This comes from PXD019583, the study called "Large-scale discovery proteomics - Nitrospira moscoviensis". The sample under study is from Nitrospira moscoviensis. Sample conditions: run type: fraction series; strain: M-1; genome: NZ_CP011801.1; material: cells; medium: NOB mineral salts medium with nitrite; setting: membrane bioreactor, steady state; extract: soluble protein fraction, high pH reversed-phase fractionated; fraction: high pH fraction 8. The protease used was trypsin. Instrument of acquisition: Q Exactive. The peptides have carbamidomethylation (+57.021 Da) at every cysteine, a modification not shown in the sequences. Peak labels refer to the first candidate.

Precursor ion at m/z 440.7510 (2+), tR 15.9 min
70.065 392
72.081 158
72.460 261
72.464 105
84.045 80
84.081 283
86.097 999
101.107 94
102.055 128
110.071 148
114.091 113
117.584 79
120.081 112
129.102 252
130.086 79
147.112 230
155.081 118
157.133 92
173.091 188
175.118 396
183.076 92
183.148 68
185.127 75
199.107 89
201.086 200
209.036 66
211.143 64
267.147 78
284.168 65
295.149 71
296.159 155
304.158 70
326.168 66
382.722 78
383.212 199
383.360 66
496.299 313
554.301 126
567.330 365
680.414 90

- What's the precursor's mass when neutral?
  First m/z − 1.00728, then × 2: 879.487 Da.

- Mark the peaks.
  84.045  immonium E-H2O
86.097  immonium L/I
102.055  a1
110.071  immonium H
157.133  AL-CO internal
173.091  a2
175.118  y1
183.076  b2-H2O
185.127  AL internal
201.086  b2
284.168  y5^2
295.149  y2-NH3
296.159  b3-H2O
383.212  y3
496.299  y4
567.330  y5
680.414  y6

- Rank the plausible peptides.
  EALALAHR (prob. 99%)

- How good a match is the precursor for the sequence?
  Theoretical m/z 440.7536; mass error -5.9 ppm.

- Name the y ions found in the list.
  y1, y3, y4, y5 and y6.

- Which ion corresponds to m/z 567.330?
  Peak m/z 567.330 -> y5: the last 5 residues (ALAHR), charge 1+.